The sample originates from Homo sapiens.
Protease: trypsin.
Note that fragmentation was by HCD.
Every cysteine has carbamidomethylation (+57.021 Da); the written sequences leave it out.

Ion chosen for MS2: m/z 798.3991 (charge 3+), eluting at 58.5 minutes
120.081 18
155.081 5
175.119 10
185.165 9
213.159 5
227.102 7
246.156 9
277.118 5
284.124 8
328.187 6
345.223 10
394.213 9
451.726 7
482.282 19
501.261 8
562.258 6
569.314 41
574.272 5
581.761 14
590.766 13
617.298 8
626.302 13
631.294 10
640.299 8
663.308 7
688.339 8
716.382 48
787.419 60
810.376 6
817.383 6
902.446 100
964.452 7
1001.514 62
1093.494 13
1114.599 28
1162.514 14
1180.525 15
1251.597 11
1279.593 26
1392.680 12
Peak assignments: imm F (120.08); b(2) (155.08); y(1) (175.12); internal-VL-CO (185.17); internal-VL (213.16); internal-PE (227.10); y(2) (246.16); internal-EF (277.12); b(3) (284.12); internal-LVD (328.19); y(3) (345.22); y(7)++ (394.21); y(8)++ (451.73); y(4) (482.28); y(9)++ (501.26); internal-REFE (562.26); y(5) (569.31); b(10)-H2O++ (581.76); b(10)++ (590.77); b(11)-H2O++ (631.29); b(11)++ (640.30); b(6) (688.34); y(6) (716.38); y(7) (787.42); b(7) (817.38); y(8) (902.45); b(8) (964.45); y(9) (1001.51); b(9) (1093.49); y(10) (1114.60); b(10)-H2O (1162.51); b(10) (1180.53); a(11) (1251.60); b(11) (1279.59); b(12) (1392.68)
Top hit: GPEFTREFESVLVDAFSHVAR
Confidence: confident, 99%
Modifications: none
Molecular formula: C108H161N29O33
Calculated mass: 2392.1812 Da
Precursor error: -2.4 ppm
Intensity explained: 94%
Protein match: Regulation of nuclear pre-mRNA domain-containing protein 1B (RPRD1B, Q9NQG5)
Residues: 74-94
Organism: Homo sapiens
Precursor neutral mass: 2392.175 Da